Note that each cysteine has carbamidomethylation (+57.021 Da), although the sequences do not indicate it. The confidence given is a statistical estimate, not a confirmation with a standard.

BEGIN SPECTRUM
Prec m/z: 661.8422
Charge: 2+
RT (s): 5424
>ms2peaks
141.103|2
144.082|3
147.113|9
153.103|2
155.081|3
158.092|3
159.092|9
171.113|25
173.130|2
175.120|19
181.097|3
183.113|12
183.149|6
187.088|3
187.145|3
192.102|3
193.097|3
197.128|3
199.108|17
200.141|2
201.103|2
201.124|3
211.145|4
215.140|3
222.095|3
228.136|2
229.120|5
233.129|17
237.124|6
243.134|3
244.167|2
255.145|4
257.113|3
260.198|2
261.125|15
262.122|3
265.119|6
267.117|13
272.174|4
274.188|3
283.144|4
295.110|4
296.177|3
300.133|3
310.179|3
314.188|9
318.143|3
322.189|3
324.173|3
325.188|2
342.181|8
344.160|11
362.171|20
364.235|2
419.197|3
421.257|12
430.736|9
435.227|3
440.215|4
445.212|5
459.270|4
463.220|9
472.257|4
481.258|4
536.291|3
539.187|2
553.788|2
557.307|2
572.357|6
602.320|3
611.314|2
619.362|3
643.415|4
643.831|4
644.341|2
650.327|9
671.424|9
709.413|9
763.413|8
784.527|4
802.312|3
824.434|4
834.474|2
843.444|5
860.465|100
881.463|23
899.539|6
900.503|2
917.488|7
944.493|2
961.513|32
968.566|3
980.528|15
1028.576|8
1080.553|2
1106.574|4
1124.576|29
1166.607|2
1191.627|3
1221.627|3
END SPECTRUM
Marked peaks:
m/z 175.120: y1+
m/z 322.189: y2+
m/z 421.257: y3+
m/z 650.327: y5+
m/z 763.413: y6+
m/z 860.465: y7+
m/z 430.736: y7++
m/z 961.513: y8+
m/z 481.258: y8++
m/z 1124.576: y9+
m/z 1221.627: y10+
m/z 611.314: y10++
m/z 199.108: b2+
m/z 362.171: b3+
m/z 463.220: b4+
m/z 158.092: y1-NH3+
m/z 843.444: y7-NH3+
m/z 944.493: y8-NH3+
m/z 472.257: y8-H2O++
m/z 1106.574: y9-H2O+
m/z 553.788: y9-H2O++
m/z 181.097: b2-H2O+
m/z 344.160: b3-H2O+
m/z 445.212: b4-H2O+
m/z 171.113: a2+
m/z 435.227: a4+
m/z 183.149: internal PL-CO
m/z 200.141: internal LN-CO
m/z 211.145: internal PL
m/z 228.136: internal LN
m/z 233.129: internal PY-CO
m/z 237.124: internal YT-CO
m/z 261.125: internal PY
m/z 265.119: internal YT
m/z 325.188: internal PLN
m/z 440.215: internal PLND
Rank 1: TPYTPLNDVFR
How sure: near certain
Modified residues: none; Error: +2.4 ppm; Bonds covered: 9 of 10; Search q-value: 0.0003; Observed mass: 1321.670 Da; Order not shown by the fragments: N7-D8

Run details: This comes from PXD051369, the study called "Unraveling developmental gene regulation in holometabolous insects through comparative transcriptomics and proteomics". Sample from Bombyx mori. The sample: material: whole animal; time: pupa, day 3 post-pupation; stage: pupa. The proteins underwent trypsin digestion. The spectra come from Orbitrap Exploris 480, and fragmentation was by HCD.